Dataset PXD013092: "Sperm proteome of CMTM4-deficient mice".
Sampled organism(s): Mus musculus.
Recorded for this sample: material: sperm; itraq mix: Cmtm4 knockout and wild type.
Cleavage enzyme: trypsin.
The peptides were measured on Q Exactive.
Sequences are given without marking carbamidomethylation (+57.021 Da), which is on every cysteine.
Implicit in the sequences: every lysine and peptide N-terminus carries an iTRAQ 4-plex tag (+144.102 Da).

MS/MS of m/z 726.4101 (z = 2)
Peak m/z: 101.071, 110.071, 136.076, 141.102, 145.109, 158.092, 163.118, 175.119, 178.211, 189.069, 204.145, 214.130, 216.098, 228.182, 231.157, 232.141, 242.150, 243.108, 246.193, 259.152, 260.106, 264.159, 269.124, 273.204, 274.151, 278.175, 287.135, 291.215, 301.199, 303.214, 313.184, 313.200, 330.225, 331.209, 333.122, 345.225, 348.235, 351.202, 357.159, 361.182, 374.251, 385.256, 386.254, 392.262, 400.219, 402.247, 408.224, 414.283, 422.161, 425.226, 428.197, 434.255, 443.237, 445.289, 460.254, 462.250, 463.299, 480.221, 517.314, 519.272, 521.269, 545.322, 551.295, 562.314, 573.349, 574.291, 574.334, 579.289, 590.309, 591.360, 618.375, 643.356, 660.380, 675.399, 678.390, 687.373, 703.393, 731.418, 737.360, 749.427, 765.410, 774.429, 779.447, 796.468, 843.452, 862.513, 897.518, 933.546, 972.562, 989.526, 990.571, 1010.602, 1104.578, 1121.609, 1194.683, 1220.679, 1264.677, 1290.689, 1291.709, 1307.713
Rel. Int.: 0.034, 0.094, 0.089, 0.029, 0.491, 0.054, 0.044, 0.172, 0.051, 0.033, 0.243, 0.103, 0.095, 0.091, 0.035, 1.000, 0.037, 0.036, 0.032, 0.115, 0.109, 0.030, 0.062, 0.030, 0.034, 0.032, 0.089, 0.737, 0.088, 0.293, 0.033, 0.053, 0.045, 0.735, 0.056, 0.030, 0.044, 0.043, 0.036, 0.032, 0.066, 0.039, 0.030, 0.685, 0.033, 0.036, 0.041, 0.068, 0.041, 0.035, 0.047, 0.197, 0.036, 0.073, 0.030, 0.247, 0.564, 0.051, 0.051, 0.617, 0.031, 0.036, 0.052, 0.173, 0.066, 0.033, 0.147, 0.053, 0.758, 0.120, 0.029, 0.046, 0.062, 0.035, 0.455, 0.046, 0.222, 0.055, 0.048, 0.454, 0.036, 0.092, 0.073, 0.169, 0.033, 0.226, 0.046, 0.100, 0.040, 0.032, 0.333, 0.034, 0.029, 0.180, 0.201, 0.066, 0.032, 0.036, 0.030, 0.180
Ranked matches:
1) SVMGALASQATK | 99%
Molecular formula: C56[13C]6H110N16[15N]2O19S
Precursor mass error: -0.1 ppm
Bond coverage: 11 of 11
Source protein: 26S proteasome non-ATPase regulatory subunit 4 (Psmd4, O35226)
Protein positions: 353-364
Measured neutral mass: 1450.806 Da
Order taken from the database: none
Fragment matches: 291.215 -> y_1, 392.262 -> y_2, 463.299 -> y_3, 591.360 -> y_4, 678.390 -> y_5, 749.427 -> y_6, 862.513 -> y_7, 933.546 -> y_8, 990.571 -> y_9, 1121.609 -> y_10, 1220.679 -> y_11, 232.141 -> b_1, 331.209 -> b_2, 462.250 -> b_3, 519.272 -> b_4, 590.309 -> b_5, 703.393 -> b_6, 774.429 -> b_7, 989.526 -> b_9, 273.204 -> y_1-H2O, 374.251 -> y_2-H2O, 445.289 -> y_3-H2O, 573.349 -> y_4-H2O, 574.334 -> y_4-NH3, 660.380 -> y_5-H2O, 731.418 -> y_6-H2O, 972.562 -> y_9-H2O, 1104.578 -> y_10-NH3, 313.200 -> b_2-H2O, 843.452 -> b_8-H2O, 204.145 -> a_1, 303.214 -> a_2, 434.255 -> a_3, 562.314 -> a_5, 675.399 -> a_6, 189.069 -> int. MG, 216.098 -> int. SQ, 242.150 -> int. GAL, 260.106 -> int. MGA, 269.124 -> int. ASQ-H2O, 287.135 -> int. ASQ, 400.219 -> int. LASQ, 101.071 -> imm. Q, 145.109 -> cleaved tag